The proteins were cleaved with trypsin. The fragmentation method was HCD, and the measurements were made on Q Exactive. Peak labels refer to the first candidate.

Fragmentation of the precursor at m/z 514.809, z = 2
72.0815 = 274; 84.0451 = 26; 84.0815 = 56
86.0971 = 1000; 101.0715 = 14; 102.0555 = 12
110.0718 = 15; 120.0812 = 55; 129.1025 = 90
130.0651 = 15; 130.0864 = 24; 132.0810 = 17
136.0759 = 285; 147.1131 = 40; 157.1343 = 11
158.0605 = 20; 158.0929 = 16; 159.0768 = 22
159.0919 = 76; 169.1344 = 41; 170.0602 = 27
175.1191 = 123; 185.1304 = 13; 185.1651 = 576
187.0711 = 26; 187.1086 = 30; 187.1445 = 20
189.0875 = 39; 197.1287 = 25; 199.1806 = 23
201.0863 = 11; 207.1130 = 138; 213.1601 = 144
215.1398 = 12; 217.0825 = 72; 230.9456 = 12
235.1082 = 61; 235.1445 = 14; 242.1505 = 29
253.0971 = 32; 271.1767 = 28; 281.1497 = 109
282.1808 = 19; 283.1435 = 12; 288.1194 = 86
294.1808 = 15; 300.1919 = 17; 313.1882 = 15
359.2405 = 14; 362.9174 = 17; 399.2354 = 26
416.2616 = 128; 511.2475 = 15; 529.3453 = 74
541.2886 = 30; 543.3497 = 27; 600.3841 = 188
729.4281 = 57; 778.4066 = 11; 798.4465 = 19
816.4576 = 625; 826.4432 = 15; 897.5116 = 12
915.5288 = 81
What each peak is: y1 +R (175.1191) | y3 +AL (359.2405) | y4 +G (416.2616) | y5 +L (529.3453) | y6 +A (600.3841) | y7 +E (729.4281) | y8 +S (816.4576) | y9 +V (915.5288) | b2 +IV (213.1601) | b3 +S (300.1919) | y1-NH3 (158.0929) | y2-NH3 (271.1767) | y4-NH3 (399.2354) | y8-H2O (798.4465) | y9-H2O (897.5116) | b3-H2O (282.1808) | a2 (185.1651) | internal AL-CO (157.1343) | internal AL (185.1304) | internal VS (187.1086) | internal SE-CO (189.0875) | internal EA (201.0863) | internal SE (217.0825) | internal ALG (242.1505) | internal SEA (288.1194) | internal ALGA (313.1882) | imm(V) (72.0815) | imm(E-H2O) (84.0451) | imm(L/I) (86.0971) | imm(E) (102.0555)
Putative peptide: IVSEALGALR, 99%
Mods: none; Share of listed intensity explained: 73%; Cleavages seen: 8 of 9; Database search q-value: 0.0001; Order taken from the database: A8-L9